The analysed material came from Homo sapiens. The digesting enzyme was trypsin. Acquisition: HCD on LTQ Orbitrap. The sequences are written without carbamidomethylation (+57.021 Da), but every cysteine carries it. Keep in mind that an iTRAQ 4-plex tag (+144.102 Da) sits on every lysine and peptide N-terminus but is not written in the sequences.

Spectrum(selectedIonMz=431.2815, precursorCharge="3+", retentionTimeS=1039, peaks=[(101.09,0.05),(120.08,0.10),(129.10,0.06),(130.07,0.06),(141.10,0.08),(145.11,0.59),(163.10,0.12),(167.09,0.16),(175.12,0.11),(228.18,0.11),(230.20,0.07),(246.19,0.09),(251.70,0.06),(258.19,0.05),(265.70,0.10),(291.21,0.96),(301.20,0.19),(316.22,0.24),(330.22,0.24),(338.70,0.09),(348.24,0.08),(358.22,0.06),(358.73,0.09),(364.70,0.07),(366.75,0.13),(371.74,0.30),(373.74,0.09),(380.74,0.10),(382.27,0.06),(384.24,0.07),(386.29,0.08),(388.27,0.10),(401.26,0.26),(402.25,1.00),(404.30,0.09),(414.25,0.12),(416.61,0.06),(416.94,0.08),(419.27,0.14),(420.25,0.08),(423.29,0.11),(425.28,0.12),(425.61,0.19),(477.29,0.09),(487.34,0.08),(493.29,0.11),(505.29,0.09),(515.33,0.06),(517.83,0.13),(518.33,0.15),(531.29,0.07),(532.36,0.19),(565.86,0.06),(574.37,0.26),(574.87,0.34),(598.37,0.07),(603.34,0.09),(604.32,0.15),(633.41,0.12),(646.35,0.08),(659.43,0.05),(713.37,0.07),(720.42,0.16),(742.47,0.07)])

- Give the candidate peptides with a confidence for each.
  LKETIQK [near certain, 99%]

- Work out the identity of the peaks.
  145.11 [tag ion], 230.20 [a1+], 258.19 [b1+], 265.70 [b2++], 291.21 [y1+], 330.22 [b3++], 371.74 [b4-H2O++], 380.74 [b4++], 401.26 [y2-H2O+], 402.25 [y2-NH3+], 419.27 [y2+], 425.28 [precursor-H2O+++], 515.33 [y3-NH3+], 517.83 [y6++], 518.33 [y6++ M+1], 532.36 [y3+], 633.41 [y4+], 659.43 [b3+], 742.47 [b4-H2O+]

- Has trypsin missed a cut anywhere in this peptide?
  1 found, after K2.

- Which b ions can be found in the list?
  b1, b2, b3 and b4.